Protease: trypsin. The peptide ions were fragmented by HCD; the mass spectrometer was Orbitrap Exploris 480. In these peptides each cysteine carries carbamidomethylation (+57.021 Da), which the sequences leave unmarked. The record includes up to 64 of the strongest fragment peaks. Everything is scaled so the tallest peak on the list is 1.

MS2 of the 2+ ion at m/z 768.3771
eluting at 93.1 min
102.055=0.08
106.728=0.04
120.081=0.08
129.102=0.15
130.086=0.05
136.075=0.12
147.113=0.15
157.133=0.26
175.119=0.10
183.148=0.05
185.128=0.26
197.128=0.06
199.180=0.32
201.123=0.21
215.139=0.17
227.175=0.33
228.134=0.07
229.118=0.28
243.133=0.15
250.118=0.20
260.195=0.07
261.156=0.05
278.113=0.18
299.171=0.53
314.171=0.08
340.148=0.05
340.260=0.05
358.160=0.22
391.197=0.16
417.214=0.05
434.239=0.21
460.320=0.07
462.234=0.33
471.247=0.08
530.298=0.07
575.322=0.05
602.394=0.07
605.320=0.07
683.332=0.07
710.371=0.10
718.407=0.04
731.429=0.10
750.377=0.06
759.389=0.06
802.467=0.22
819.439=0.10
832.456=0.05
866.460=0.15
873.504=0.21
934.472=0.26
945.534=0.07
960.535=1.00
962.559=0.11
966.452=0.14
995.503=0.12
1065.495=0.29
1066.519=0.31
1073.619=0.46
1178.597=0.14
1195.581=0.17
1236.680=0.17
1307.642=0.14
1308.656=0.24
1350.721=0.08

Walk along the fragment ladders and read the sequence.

Taking the precursor at m/z 768.3771 with its charge of 2+, we get a neutral mass of 1534.740 Da.

With water plus a proton (19.018) as the starting point, the y ladder from the C-terminus reads:
y1 147.113: +128.095 = K
y2 260.195: +113.082 = L/I
y? 605.320: +345.125 = a stretch that the mass alone does not identify
y? 718.407: +113.087 = L/I
y? 819.439: +101.032 = T
y? 934.472: +115.033 = D
y? 1065.495: +131.023 = M
y? 1178.597: +113.102 = L/I
y? 1307.642: +129.045 = E
Remaining mass between the last y ion and MH+: 228.10 = tentatively D + L/I, or E + V, or M + P, or N + N, order unknown

With a proton (1.007) as the starting point, the b ladder from the N-terminus reads:
b2 229.118: +228.111 = tentatively D + L/I, or E + V, or M + P, order unknown
b3 358.160: +129.042 = E
b4 471.247: +113.087 = L/I

Combined: {228.111}ELMDTL{345.125}LK. These steps give only the mass of each gap. Leu and Ile weigh the same, so both are written L.

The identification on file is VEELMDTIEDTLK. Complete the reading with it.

Gap 228.111 -> VE (228.111)
Gap 345.125 -> EDT (345.117)
Peptide mass: 1534.744 Da (calculated).

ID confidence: almost certain
Peak assignments: 147.113: y1+, 260.195: y2+, 605.320: y5+, 718.407: y6+, 819.439: y7+, 934.472: y8+, 1065.495: y9+, 1178.597: y10+, 1307.642: y11+, 229.118: b2+, 358.160: b3+, 471.247: b4+, 129.102: y1-H2O+, 130.086: y1-NH3+, 340.148: b3-H2O+, 201.123: a2+, 759.389: p-H2O++, 102.055: imm. E
Apparently also in the isolation window: ALNYISAAEAASLIK, charge 2, m/z 767.93; its peaks: 185.128: b2+, 299.171: b3+, 462.234: b4+, 575.322: b5+, 731.429: y7+, 802.467: y8+, 873.504: y9+, 960.535: y10+, 1073.619: y11+, 1236.680: y12+, 1350.721: y13+